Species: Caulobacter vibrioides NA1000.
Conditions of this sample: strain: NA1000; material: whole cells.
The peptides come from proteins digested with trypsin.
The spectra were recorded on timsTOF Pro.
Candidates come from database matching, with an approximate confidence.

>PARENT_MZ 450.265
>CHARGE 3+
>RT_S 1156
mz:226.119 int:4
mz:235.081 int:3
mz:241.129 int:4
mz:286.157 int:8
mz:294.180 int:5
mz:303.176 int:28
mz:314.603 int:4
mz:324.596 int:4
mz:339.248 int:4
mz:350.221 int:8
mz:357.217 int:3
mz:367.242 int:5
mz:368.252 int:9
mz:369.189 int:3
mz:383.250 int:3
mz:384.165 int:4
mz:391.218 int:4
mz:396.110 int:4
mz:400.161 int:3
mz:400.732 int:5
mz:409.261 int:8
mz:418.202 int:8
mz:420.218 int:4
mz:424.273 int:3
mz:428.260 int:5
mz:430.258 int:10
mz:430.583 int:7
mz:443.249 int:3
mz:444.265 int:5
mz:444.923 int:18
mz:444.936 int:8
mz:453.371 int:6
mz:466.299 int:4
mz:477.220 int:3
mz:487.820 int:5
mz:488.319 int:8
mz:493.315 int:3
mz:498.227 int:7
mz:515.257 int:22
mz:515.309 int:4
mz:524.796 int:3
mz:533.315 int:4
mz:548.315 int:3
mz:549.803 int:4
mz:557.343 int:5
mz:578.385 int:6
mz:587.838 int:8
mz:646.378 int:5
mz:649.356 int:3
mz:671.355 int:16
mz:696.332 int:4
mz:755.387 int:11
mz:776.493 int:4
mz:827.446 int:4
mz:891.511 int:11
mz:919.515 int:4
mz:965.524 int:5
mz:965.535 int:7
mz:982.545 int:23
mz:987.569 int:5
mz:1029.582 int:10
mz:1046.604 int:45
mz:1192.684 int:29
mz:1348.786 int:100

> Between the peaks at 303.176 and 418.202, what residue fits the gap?
Measured gap 115.026 versus residue mass 115.027: a match to aspartate (D).

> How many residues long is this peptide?
11 residues.

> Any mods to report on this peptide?
Negative.

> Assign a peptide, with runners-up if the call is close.
RPIPLTRPDQR
Estimated confidence: very high, 99%

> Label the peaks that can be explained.
precursor 1348.786 | b9 1046.604 | y10 1192.684 | y2 303.176 | y8 982.545 | y4 515.257 | y5 671.355 | y6-NH3 755.387 | b9-NH3 1029.582 | y3 418.202 | b3-NH3 350.221 | b10(2+) 587.838 | b7-NH3(2+) 409.261 | y4-NH3 498.227 | b3 367.242 | precursor-H2O(3+) 444.265 | y8-NH3 965.524 | a3 339.248 | b8(2+) 466.299 | internal RPD 369.189 | y9(2+) 548.315 | y7(2+) 443.249

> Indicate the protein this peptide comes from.
Succinyl-CoA:coenzyme A transferase (CCNA_03840, A0A0H3CG62), residues 204 to 214.

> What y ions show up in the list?
y2, y3, y4, y5, y7, y8, y9 and y10.